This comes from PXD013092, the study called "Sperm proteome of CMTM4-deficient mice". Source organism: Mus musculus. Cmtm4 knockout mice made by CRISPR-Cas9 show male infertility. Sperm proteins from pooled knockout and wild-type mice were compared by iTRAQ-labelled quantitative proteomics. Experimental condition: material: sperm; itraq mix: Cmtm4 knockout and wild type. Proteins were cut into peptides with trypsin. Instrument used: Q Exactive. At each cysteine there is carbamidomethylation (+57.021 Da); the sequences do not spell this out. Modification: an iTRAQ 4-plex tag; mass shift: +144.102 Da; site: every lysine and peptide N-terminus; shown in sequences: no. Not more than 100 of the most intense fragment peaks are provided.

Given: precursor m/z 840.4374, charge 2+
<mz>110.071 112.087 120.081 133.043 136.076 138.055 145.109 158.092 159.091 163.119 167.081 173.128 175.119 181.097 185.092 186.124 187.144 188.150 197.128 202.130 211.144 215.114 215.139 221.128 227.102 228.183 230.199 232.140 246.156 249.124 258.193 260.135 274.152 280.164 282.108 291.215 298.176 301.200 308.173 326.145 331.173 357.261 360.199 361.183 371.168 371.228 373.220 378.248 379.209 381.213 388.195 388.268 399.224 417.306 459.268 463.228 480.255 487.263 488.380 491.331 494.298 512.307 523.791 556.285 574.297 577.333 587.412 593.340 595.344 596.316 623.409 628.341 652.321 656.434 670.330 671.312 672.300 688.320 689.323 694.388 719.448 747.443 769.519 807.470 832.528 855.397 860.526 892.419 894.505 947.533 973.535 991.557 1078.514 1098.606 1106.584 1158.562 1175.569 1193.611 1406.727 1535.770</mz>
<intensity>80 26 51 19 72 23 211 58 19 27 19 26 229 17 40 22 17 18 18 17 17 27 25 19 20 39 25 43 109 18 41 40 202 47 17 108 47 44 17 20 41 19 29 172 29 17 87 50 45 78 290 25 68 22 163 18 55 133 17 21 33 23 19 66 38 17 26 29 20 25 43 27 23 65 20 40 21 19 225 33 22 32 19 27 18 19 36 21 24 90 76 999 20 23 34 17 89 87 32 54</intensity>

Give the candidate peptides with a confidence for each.
ENVSDPSLTITFGR (prob. 99%)

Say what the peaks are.
175.119 y1+, 232.140 y2+, 379.209 y3+, 480.255 y4+, 593.340 y5+, 694.388 y6+, 807.470 y7+, 894.505 y8+, 991.557 y9+, 1106.584 y10+, 1193.611 y11+, 1406.727 y13+, 274.152 b1+, 388.195 b2+, 487.263 b3+, 574.297 b4+, 689.323 b5+, 158.092 y1-NH3+, 215.114 y2-NH3+, 463.228 y4-NH3+, 371.168 b2-NH3+, 556.285 b4-H2O+, 671.312 b5-H2O+, 672.300 b5-NH3+, 855.397 b7-H2O+, 246.156 a1+, 360.199 a2+, 459.268 a3+, 167.081 int. PS-H2O, 185.092 int. PS, 187.144 int. LT-CO, 197.128 int. LT-H2O, 215.139 int. LT, 221.128 int. TF-CO, 249.124 int. TF, 280.164 int. PSL-H2O, 298.176 int. PSL, 399.224 int. PSLT, 512.307 int. PSLTI, 112.087 imm. R-NH3, 120.081 imm. F, 145.109 intact tag

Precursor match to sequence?
Error in ppm: -2.7 (calculated m/z 840.4397).